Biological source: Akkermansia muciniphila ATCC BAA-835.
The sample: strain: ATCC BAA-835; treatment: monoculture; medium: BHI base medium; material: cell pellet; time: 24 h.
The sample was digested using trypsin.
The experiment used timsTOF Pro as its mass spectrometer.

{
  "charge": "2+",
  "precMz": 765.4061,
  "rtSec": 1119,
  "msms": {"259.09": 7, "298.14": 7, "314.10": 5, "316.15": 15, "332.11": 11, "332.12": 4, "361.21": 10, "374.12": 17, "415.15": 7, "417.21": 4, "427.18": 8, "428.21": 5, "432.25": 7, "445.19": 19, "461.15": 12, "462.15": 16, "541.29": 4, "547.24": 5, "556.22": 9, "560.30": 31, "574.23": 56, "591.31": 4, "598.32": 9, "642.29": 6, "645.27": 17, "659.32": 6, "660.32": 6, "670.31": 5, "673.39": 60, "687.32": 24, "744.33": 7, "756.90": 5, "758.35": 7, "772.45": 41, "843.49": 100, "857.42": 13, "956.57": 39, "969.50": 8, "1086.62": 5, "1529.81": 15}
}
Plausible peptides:
1. LSDEEIAVLQADVK	0.99
PTMs: none
Elemental formula: C66H112N16O25
Monoisotopic mass: 1528.7985 Da
Bonds covered: 9 of 13
Measured neutral mass: 1528.798 Da
What each peak is:
259.09 int. EE
298.14 b3-H2O
314.10 int. SDE-H2O
316.15 b3
332.11 int. SDE
361.21 y3
374.12 int. DEE
427.18 b4-H2O
428.21 int. LQAD
432.25 y4
445.19 b4
461.15 int. SDEE
556.22 b5-H2O
560.30 y5
574.23 b5
659.32 a6
673.39 y6
687.32 b6
756.90 precursor-NH3²⁺
758.35 b7
772.45 y7
843.49 y8
857.42 b8
956.57 y9
1529.81 precursor